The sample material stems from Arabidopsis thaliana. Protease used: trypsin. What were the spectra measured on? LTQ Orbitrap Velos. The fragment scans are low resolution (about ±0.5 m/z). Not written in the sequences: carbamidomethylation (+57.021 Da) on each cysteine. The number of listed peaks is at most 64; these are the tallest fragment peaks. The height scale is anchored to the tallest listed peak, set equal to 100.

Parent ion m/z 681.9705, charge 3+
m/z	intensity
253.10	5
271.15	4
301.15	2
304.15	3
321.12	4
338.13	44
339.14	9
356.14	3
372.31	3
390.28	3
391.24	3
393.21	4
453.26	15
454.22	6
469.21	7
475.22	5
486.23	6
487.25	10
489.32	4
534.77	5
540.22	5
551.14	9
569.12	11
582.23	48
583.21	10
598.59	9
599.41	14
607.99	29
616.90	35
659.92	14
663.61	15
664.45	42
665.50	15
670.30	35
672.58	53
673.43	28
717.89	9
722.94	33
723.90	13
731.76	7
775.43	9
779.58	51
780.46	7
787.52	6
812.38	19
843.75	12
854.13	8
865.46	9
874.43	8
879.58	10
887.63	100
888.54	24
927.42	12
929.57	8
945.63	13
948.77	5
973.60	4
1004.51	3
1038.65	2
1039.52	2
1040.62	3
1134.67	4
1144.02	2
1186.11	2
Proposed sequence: [Acetyl]-LDSELKNM[Oxidation]QDMVEDYR
Confidence: likely, 80%
Next best: none
Precursor neutral mass: 2042.890 Da
Ions assigned:
253.10	5	b2-H2O
271.15	4	b2
301.15	2	unknown
304.15	3	unknown
321.12	4	y2-NH3
338.13	44	y2
339.14	9	unknown
356.14	3	unknown
372.31	3	unknown
390.28	3	unknown
391.24	3	unknown
393.21	4	unknown
453.26	15	y3
454.22	6	y3 M+1
469.21	7	b4-H2O
475.22	5	unknown
486.23	6	b8-H2O(2+)
487.25	10	b4
489.32	4	unknown
534.77	5	unknown
540.22	5	unknown
551.14	9	unknown
569.12	11	unknown
582.23	48	y4
583.21	10	y4 M+1
598.59	9	unknown
599.41	14	unknown
607.99	29	b10-H2O(2+)
616.90	35	b10(2+)
659.92	14	unknown
663.61	15	unknown
664.45	42	unknown
665.50	15	unknown
670.30	35	unknown
672.58	53	unknown
673.43	28	unknown
717.89	9	unknown
722.94	33	y11(2+)
723.90	13	unknown
731.76	7	b12(2+)
775.43	9	unknown
779.58	51	y12(2+)
780.46	7	unknown
787.52	6	b13-H2O(2+)
812.38	19	y6
843.75	12	y13(2+)
854.13	8	b14(2+)
865.46	9	unknown
874.43	8	unknown
879.58	10	unknown
887.63	100	y14(2+)
888.54	24	unknown
927.42	12	y7
929.57	8	unknown
945.63	13	unknown
948.77	5	unknown
973.60	4	unknown
1004.51	3	unknown
1038.65	2	unknown
1039.52	2	unknown
1040.62	3	unknown
1134.67	4	unknown
1144.02	2	unknown
1186.11	2	unknown